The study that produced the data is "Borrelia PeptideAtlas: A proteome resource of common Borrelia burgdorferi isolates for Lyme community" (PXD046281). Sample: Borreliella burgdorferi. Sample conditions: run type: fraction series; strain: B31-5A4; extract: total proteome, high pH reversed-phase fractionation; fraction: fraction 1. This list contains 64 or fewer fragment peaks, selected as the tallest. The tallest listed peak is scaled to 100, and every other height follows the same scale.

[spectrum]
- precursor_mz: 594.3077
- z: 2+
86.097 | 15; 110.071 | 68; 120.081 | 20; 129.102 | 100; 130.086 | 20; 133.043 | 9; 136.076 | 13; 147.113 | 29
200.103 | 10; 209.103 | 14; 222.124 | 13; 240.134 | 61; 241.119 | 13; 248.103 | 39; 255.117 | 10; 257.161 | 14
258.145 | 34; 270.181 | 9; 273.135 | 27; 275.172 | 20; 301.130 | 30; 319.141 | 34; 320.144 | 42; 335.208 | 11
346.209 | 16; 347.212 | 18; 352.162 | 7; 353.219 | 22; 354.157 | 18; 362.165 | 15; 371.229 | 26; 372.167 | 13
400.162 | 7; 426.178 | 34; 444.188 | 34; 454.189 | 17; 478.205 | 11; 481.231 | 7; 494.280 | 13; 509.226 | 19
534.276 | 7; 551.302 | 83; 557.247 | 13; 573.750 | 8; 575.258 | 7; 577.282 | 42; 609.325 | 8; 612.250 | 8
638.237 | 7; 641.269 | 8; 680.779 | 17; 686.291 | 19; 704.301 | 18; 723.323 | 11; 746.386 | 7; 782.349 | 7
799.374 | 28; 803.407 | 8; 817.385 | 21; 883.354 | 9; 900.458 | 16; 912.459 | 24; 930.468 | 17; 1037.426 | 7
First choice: unidentified
Measured neutral mass: 1186.601 Da